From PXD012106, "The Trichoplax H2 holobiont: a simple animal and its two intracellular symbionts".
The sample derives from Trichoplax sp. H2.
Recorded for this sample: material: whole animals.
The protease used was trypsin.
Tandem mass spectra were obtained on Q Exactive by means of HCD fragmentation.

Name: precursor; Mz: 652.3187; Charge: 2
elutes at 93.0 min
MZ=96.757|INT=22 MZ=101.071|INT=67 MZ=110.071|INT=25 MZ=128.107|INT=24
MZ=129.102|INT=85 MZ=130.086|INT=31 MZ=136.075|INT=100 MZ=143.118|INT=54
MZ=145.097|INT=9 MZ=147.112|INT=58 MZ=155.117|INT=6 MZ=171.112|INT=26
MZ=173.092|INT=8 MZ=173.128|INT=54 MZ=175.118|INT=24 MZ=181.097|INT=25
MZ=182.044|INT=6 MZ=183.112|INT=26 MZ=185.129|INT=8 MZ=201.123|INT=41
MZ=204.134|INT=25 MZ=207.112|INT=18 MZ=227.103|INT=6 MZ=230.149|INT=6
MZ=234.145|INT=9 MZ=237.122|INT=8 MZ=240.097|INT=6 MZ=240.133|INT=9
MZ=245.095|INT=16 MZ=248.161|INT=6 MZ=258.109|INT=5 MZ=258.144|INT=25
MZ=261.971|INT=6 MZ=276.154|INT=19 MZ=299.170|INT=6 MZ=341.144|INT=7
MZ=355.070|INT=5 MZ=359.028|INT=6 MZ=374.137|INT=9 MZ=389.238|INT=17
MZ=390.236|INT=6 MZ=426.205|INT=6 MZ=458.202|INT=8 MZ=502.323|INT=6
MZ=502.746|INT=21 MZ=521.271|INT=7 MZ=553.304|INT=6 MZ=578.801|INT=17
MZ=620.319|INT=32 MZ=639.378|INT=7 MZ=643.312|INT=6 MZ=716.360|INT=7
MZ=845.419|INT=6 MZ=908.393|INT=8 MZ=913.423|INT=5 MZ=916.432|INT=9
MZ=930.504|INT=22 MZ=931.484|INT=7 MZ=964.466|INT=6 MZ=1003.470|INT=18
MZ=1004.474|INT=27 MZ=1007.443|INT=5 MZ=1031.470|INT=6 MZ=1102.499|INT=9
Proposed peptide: M(ox)PEYQHLLEK
How sure: confident
PTMs: oxidation on M1 | Elemental formula: C58H90N14O18S | Precursor mass error: -3.8 ppm | Intensity explained: 50% | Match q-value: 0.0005 | Stretches of unproven order: Y4-Q5
Annotation: {"136.075": "Imm-Y", "129.102": "y1-H2O", "101.071": "Imm-Q", "147.112": "y1", "620.319": "precursor-CH4SO++", "130.086": "y1-NH3", "258.144": "y2-H2O", "181.097": "b2-CH4SO", "110.071": "Imm-H", "930.504": "y7", "276.154": "y2", "389.238": "y3", "578.801": "y9++", "245.095": "b2", "374.137": "b3", "458.202": "b7++", "521.271": "y8-H2O++", "639.378": "y5", "643.312": "precursor-H2O++", "502.323": "y4"}